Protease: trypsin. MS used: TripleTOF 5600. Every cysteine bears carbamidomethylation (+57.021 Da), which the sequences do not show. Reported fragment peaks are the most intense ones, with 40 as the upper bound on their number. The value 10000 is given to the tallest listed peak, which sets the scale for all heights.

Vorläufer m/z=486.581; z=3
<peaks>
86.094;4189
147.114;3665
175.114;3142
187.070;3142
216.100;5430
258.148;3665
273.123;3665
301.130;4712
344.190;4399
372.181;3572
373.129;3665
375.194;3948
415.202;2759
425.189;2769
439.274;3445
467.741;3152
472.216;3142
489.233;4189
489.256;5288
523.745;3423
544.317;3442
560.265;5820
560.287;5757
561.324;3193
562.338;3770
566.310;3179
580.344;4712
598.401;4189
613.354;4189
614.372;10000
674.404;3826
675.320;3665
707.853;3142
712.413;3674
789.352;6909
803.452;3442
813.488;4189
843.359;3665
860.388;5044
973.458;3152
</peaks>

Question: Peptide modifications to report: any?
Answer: None.

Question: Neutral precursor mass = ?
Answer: M = (m/z − 1.00728) × 3 = 1456.721 Da.

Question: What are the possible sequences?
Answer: NTGVILANDANAER
Conf.: almost certain, 99%

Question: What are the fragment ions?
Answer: 789.352 -> y7; 560.287 -> y5; 216.100 -> b2; 860.388 -> y8; 580.344 -> b6-H2O; 86.094 -> imm L/I; 489.233 -> y4; 375.194 -> y3; 273.123 -> b3; 843.359 -> y8-NH3; 372.181 -> b4; 973.458 -> y9; 472.216 -> y4-NH3